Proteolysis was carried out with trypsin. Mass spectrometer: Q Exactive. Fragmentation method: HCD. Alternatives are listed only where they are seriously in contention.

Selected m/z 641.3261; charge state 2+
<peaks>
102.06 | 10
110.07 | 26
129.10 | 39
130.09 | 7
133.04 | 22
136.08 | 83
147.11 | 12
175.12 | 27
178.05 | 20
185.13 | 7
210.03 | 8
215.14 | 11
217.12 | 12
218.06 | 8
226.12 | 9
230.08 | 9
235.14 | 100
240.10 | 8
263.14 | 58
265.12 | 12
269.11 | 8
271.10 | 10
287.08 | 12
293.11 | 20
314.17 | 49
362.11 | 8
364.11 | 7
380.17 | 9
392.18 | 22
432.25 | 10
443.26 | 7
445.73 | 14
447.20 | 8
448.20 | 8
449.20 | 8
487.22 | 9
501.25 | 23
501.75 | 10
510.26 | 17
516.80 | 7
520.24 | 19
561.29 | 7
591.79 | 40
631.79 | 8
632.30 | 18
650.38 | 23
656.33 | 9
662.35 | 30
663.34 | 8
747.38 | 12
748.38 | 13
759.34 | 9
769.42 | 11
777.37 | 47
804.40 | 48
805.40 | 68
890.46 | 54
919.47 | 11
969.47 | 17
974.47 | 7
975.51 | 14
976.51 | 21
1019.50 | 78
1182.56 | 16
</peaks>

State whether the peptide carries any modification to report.
Modifications to report: none.

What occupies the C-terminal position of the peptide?
Residue: arginine (R).

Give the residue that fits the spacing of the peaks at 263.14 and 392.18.
The peaks are 129.04 apart, matching glutamate (E) with residue mass 129.04.

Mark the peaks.
102.06 is imm E, 136.08 is imm Y, 175.12 is y1, 235.14 is a2, 263.14 is b2, 265.12 is internal YE-28, 293.11 is internal YE, 392.18 is b3, 432.25 is y3, 445.73 is y7(2+), 501.25 is y8-18(2+), 501.75 is y8-17(2+), 510.26 is y8(2+), 591.79 is y9(2+), 662.35 is y5, 777.37 is y6, 890.46 is y7, 1019.50 is y8, 1182.56 is y9

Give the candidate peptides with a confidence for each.
#1 VYELDTEKER, probability 99%